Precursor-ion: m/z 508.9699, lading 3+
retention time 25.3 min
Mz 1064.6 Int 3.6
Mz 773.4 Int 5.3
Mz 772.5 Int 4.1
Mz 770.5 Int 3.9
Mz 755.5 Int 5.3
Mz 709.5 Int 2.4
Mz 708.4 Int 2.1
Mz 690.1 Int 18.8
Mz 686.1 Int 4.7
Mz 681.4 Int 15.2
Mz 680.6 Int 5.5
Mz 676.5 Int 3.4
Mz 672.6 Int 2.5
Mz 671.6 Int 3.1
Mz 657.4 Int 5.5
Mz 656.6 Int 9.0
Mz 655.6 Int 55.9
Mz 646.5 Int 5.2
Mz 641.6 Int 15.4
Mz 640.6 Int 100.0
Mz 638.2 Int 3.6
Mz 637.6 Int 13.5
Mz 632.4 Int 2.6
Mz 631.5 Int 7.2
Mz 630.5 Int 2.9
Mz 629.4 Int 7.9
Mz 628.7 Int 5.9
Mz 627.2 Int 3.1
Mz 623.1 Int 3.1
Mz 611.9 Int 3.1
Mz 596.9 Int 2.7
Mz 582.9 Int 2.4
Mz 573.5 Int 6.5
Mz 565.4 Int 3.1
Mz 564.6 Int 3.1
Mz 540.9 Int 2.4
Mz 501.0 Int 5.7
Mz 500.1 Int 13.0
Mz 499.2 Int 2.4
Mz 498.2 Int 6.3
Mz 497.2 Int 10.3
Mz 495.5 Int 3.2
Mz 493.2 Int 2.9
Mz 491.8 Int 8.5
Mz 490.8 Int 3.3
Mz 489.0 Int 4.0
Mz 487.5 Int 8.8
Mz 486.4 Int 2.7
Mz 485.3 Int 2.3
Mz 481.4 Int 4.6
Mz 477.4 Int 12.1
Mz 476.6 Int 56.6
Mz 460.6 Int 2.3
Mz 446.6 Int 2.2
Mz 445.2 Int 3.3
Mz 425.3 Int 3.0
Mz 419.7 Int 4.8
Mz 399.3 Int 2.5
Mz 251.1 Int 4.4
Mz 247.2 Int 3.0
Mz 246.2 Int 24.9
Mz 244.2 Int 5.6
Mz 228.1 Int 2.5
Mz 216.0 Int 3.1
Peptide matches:
1. SKSLQLIKEHDVK - 50%
2. SKSIQLIKEHDVK - 50%
What each peak is under the best match:
b11++	640.6
y11++	655.6
y2	246.2
b12++	690.1
y6	755.5
b7	770.5
y5	627.2
y10++	611.9
b2	216.0
b10++	582.9

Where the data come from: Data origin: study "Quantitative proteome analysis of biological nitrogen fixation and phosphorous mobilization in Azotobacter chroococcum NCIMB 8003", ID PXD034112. Sample conditions: organism: Azotobacter chroococcum; strain: NCIMB 8003; material: cells. The peptides result from digestion with trypsin. Instrument used: Orbitrap Fusion. Fragmentation used: CID. Fragment tolerance: 0.5 m/z.